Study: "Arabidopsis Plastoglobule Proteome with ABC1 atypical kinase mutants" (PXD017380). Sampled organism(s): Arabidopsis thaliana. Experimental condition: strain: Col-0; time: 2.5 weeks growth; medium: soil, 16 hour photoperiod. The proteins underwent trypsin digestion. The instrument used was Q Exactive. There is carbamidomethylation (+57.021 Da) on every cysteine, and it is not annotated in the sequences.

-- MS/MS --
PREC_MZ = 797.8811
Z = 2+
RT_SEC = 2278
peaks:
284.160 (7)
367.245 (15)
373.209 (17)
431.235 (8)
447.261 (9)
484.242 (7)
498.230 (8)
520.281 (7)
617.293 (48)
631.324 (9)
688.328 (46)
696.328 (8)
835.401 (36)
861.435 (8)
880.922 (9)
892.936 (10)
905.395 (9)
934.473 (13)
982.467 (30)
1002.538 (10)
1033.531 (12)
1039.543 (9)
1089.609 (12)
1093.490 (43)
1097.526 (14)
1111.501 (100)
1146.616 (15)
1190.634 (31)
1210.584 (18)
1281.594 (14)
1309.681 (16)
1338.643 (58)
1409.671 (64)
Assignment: GQAGGLT[Formyl]FFAPSEER, high, 90%
Modified residues: formylation on T7
Molecular formula: C70H103N19O24
Precursor error: +3.3 ppm
Matched intensity: 63%
Observed mass: 1593.748 Da
Order not shown by the fragments: G1-Q2, G5-L6, P11-R15
Marked peaks: 617.293 y5, 688.328 y6, 835.401 y7, 982.467 y8, 1111.501 y9, 1281.594 y11, 1338.643 y12, 1409.671 y13, 484.242 b6, 1093.490 y9-H2O, 696.328 y13-H2O²⁺